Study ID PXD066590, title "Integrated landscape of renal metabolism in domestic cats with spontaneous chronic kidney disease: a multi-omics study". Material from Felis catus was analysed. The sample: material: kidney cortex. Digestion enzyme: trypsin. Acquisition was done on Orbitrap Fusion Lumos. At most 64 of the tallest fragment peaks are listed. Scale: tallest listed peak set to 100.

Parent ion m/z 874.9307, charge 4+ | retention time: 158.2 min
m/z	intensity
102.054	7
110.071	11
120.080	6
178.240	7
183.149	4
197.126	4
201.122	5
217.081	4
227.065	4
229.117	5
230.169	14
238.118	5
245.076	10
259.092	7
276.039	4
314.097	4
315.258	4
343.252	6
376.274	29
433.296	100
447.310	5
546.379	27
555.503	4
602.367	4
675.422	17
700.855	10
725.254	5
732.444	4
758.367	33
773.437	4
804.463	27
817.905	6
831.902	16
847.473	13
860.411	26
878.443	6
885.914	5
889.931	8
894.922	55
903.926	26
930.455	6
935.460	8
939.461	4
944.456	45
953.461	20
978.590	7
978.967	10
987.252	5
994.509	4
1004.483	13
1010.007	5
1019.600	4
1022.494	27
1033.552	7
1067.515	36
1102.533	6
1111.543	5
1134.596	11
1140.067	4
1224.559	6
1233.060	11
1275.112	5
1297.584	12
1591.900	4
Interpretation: [TMT6plex]-LLFEDWTHEDFGSVLDSEDEVEELGK[TMT6plex] [very high]
Intensity explained: 76%
Order not shown by the fragments: L2-E4, H8-E9, S17-D19
Peak identities: 433.296: y2, 894.922: b13-H2O++, 944.456: b14-H2O++, 1067.515: b16++, 758.367: b10++, 376.274: y1, 546.379: y3, 804.463: y5, 903.926: b13++, 860.411: b12++, 953.461: b14++, 675.422: y4, 831.902: b11++, 230.169: whole tag, 847.473: b5, 1297.584: b20++, 1134.596: b7, 1233.060: b19++, 110.071: imm H, 245.076: ED internal, 700.855: b9++, 102.054: imm E, 1033.552: b6, 259.092: EE internal, 120.080: imm F, 343.252: b1, 229.117: LD internal, 1010.007: b15++, 201.122: LD-CO internal, 217.081: SE internal, 732.444: b4, 315.258: a1, 227.065: ED-H2O internal